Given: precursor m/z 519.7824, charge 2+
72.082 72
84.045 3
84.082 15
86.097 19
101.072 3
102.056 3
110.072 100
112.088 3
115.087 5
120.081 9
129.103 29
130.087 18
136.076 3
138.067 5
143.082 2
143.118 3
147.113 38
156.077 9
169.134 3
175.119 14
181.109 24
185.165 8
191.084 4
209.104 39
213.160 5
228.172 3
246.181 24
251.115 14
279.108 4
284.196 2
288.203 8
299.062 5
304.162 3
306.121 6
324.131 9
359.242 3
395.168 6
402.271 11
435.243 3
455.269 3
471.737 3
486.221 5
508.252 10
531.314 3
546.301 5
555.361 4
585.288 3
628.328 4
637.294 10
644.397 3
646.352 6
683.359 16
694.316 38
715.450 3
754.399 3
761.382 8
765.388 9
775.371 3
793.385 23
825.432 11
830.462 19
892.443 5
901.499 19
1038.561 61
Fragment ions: y1 +K (147.113), y2 +V (246.181), y4 +GV (402.271), y5 +E (531.314), y6 +L (644.397), y8 +DA (830.462), y9 +A (901.499), b2 +HA (209.104), b3 +D (324.131), b4 +A (395.168), b5 +L (508.252), b6 +E (637.294), b7 +G (694.316), b8 +V (793.385), y1-H2O (129.103), y1-NH3 (130.087), y2-H2O (228.172), b3-H2O (306.121), b8-H2O (775.371), a2 (181.109), a8 (765.388), precursor (1038.561), imm V (72.082), imm E-H2O (84.045), imm K-NH3 (84.082), imm L/I (86.097), imm E (102.056), imm H (110.072)
Leading candidate: HADALEGVVK [0.99]
PTMs: none; Formula: C45H75N13O15; Intensity explained: 76%; Bonds covered: 9 of 9; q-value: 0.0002; Source protein: Pyruvate dehydrogenase (Ubiquinone) (poxB, A0ABY3YVT6); Position in protein: 340-349; Organism: Streptomyces rimosus; Order not fixed by the main ion series: none

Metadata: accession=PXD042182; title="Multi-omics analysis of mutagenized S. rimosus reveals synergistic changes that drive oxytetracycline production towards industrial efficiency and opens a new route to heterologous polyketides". The sample comes from Streptomyces rimosus subsp. rimosus. Recorded for this sample: material: cells. The peptides come from proteins digested with trypsin. Instrument for these spectra: Q Exactive HF. The peak lists were processed by MaxQuant, which moves fragments of known charge to their 1+ m/z.